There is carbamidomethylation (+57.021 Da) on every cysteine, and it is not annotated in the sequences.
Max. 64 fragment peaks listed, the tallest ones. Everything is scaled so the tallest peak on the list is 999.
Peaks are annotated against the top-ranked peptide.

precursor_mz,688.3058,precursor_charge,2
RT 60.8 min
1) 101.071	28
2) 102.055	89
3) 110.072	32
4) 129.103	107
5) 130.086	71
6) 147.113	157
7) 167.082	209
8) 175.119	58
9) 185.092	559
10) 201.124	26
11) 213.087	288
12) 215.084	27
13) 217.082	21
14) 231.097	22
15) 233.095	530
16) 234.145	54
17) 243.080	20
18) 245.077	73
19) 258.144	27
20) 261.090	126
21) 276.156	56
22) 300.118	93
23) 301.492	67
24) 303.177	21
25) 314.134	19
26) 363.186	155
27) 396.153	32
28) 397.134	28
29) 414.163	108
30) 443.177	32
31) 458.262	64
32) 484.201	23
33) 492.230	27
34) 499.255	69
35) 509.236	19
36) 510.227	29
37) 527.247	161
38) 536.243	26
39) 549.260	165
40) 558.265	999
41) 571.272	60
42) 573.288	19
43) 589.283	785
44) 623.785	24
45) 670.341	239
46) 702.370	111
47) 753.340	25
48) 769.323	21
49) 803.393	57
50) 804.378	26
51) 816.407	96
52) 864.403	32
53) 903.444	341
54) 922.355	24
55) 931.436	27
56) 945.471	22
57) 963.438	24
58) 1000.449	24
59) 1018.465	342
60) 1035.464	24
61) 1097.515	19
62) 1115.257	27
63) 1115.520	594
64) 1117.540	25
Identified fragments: y1 +K 147.113 | y2 +E 276.156 | y3 +S 363.186 | y4 +E 492.230 | y5 +P 589.283 | y6 +L 702.370 | y7 +N 816.407 | y8 +S 903.444 | y9 +D 1018.465 | y10 +P 1115.520 | y10²⁺ 558.265 | y11²⁺ +M 623.785 | b2 +EM 261.090 | y1-H2O 129.103 | y1-NH3 130.086 | y2-H2O 258.144 | y5-H2O 571.272 | y9-H2O 1000.449 | y10-H2O 1097.515 | y10-H2O²⁺ 549.260 | b2-H2O 243.080 | b7-H2O 769.323 | a1 102.055 | a2 233.095 | internal PD-CO 185.092 | internal PD 213.087 | internal ES 217.082 | internal PDS 300.118 | internal PES 314.134 | internal PDSN 414.163 | internal PESE 443.177 | internal PDSNL 527.247
Sequences that fit:
* EMPDSNLPESEK	almost certain, 99%
Mods: none; Precursor mass error: -0.2 ppm; Share of listed intensity explained: 81%; Protein's organism: Gallus gallus

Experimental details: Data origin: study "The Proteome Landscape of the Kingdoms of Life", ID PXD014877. Experimental condition: organism: Gallus gallus; fraction: high-pH fraction 7. The digest was prepared with trypsin. Mass spectrometer Q Exactive, fragmentation HCD.